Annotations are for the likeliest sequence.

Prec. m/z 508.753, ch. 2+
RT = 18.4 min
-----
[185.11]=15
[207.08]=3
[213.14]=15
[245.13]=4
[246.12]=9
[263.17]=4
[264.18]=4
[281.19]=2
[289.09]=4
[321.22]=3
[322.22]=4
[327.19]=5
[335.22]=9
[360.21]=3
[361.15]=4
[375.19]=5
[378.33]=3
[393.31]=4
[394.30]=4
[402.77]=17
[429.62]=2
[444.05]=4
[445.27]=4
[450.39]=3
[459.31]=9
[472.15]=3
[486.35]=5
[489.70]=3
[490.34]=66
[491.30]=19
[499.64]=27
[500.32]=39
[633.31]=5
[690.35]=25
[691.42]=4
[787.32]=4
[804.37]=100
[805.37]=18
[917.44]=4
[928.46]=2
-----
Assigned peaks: y2 +AR 246.12, y3 +E 375.19, y5 +EE 633.31, y6 +G 690.35, y7 +N 804.37, y7²⁺ 402.77, y8 +L 917.44, y8²⁺ 459.31, b2 +VL 213.14, b3 +N 327.19, y4-H2O 486.35, y7-NH3 787.32, a2 185.11, p-H2O²⁺ 499.64, y6+i 691.42, y7+i 805.37
Peptide: VLNGEEEAR [almost certain]
Modifications: none
Explained intensity: 57%
Taxon: Clostridioides difficile
Neutral mass: 1015.491 Da
Residues whose order the peaks leave open: A8-R9

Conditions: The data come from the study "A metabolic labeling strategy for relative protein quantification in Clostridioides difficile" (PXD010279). Origin (species): Clostridioides difficile 630. Experimental condition: strain: 630Δerm; material: cells; extract: cytosolic protein fraction; medium: brain heart infusion (BHI) complex medium; time: late exponential phase; internal standard: 15N-labelled cells grown on 15N-CDCM. Enzyme: trypsin. How were the spectra acquired? On LTQ Orbitrap Velos, using CID. Fragments were measured at unit resolution, so match them within 0.5 m/z.